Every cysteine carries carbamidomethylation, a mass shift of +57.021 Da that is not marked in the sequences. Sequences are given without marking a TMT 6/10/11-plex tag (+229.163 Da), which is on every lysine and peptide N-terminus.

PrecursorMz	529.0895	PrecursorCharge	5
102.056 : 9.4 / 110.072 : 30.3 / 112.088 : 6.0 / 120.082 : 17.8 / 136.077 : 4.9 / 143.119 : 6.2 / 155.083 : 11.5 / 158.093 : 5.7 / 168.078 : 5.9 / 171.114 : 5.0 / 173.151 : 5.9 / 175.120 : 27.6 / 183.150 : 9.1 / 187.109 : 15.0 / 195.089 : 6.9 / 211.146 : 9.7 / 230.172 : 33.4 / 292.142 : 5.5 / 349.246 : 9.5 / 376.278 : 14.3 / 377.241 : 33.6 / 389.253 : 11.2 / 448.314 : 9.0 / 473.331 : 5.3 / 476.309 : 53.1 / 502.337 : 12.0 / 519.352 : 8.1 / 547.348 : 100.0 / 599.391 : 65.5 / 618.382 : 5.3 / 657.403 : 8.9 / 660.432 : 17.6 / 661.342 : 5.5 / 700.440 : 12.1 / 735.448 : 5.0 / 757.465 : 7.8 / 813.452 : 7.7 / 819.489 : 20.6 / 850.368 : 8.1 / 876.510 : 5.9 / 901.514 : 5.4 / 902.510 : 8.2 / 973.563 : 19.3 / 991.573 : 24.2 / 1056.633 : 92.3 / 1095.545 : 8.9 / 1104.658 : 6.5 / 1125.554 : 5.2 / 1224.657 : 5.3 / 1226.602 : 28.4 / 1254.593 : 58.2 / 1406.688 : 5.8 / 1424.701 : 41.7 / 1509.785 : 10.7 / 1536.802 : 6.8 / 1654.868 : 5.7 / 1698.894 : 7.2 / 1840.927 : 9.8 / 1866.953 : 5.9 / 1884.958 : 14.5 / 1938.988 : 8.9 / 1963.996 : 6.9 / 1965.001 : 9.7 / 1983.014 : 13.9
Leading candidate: FVALPGESGELGILPGHTPLITR + a calcium ion in place of two protons (+37.947 Da) (site open), fairly confident, 90%
Protein's organism: Cupriavidus necator | Observed mass: 2640.411 Da
Assigned peaks: 175.12 [y1] | 389.25 [y3] | 502.34 [y4] | 599.39 [y5] | 700.44 [y6] | 991.57 [y9] | 1104.66 [y10] | 1698.89 [y16] | 1884.96 [y18] | 661.34 [y19^3] | 377.24 [b1] | 476.31 [b2] | 547.35 [b3] | 660.43 [b4] | 1254.59 [b10] | 1424.70 [b12] | 158.09 [y1-NH3] | 819.49 [y7-H2O] | 876.51 [y8-H2O] | 973.56 [y9-H2O] | 1866.95 [y18-H2O] | 1964.00 [y19-H2O] | 1965.00 [y19-NH3] | 1406.69 [b12-H2O] | 349.25 [a1] | 448.31 [a2] | 519.35 [a3] | 1226.60 [a10] | 143.12 [internal VA-CO] | 155.08 [internal PG] | 171.11 [internal VA] | 183.15 [internal LP-CO] | 195.09 [internal GH] | 211.15 [internal LP] | 292.14 [internal PGH] | 102.06 [Imm-E] | 110.07 [Imm-H] | 112.09 [Imm-R-NH3] | 120.08 [Imm-F] | 230.17 [tag ion]

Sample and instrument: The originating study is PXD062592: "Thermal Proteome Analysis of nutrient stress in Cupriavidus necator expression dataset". Biological source: Cupriavidus necator H16. The sample: strain: H16; material: cells. The proteins were cleaved with trypsin. Measurements were performed with Q Exactive as the instrument. These are deconvoluted peaks, so an ion of higher charge, the precursor included, can appear at its 1+ m/z.